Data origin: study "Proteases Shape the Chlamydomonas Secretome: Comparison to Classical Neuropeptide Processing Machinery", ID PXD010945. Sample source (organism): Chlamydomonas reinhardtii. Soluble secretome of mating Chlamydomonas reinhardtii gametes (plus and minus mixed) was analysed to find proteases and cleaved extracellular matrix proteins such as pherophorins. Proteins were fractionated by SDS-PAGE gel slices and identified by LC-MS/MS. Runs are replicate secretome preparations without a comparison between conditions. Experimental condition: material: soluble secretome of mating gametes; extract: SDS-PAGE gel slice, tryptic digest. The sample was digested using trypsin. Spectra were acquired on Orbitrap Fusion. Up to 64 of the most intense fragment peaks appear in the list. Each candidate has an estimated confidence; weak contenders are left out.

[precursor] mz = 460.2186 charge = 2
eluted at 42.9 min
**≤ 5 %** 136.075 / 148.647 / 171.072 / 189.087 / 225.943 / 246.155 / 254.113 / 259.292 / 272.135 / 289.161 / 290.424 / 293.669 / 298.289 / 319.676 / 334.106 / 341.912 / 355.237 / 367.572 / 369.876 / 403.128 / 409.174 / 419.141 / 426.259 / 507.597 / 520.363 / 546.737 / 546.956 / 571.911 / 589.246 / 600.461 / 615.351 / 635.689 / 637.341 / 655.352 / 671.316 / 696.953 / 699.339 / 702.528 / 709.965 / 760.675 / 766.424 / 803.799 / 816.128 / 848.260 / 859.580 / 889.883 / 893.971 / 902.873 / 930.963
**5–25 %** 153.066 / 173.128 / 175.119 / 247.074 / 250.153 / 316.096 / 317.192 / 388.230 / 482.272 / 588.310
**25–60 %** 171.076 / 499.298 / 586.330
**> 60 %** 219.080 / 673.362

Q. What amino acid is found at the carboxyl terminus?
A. That is arginine (R).

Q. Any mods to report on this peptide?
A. Negative.

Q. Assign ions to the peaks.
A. y1+ +R = 175.119, y2+ +N = 289.161, y4+ +PL = 499.298, y4++ = 250.153, y5+ +S = 586.330, y5++ = 293.669, y6+ +S = 673.362, b2+ +DM = 247.074, b3+ +S = 334.106, y2-NH3+ = 272.135, y4-NH3+ = 482.272, y6-H2O+ = 655.352, b3-H2O+ = 316.096, b4-H2O+ = 403.128, a2+ = 219.080

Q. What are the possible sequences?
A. DMSSPLNR
Certainty: confident, 99%

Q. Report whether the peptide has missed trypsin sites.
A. No missed sites.

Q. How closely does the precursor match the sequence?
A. A theoretical m/z of 460.2187 puts the error at -0.3 ppm.